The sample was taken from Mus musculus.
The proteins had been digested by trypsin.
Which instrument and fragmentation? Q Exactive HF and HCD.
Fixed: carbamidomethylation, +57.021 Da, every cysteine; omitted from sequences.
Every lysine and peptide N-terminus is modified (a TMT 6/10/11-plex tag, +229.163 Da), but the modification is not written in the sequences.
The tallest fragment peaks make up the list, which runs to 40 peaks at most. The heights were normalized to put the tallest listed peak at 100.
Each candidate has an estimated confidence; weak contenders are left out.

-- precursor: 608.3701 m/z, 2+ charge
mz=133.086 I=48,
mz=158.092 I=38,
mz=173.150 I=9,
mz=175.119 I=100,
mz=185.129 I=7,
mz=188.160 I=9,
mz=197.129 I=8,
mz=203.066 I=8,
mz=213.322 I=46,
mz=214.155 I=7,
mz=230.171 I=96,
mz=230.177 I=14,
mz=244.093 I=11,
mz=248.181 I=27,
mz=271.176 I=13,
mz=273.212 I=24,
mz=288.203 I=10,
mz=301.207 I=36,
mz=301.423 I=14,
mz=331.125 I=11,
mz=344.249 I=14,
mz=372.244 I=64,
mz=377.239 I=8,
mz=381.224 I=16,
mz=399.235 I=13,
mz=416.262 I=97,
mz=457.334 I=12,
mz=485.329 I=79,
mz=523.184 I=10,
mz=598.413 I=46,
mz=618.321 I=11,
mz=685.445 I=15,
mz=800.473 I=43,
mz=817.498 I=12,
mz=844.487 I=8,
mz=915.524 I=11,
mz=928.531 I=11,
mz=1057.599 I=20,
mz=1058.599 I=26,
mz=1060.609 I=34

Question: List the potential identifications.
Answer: {"AALLSDQLR": "secure, 99%"}

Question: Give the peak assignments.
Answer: 158.092: y(1)-NH3, 175.119: y(1), 185.129: internal-AL, 203.066: internal-SD, 230.171: intact tag, 244.093: internal-DQ, 271.176: y(2)-NH3, 273.212: a(1), 288.203: y(2), 301.207: b(1), 331.125: internal-SDQ, 344.249: a(2), 372.244: b(2), 399.235: y(3)-NH3, 416.262: y(3), 457.334: a(3), 485.329: b(3), 598.413: b(4), 618.321: y(5), 685.445: b(5), 800.473: b(6), 844.487: y(7), 915.524: y(8), 928.531: b(7)

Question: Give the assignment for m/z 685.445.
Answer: m/z 685.445 is b(5): the first 5 residues (AALLS), charge 1+.

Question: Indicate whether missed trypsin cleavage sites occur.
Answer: Zero.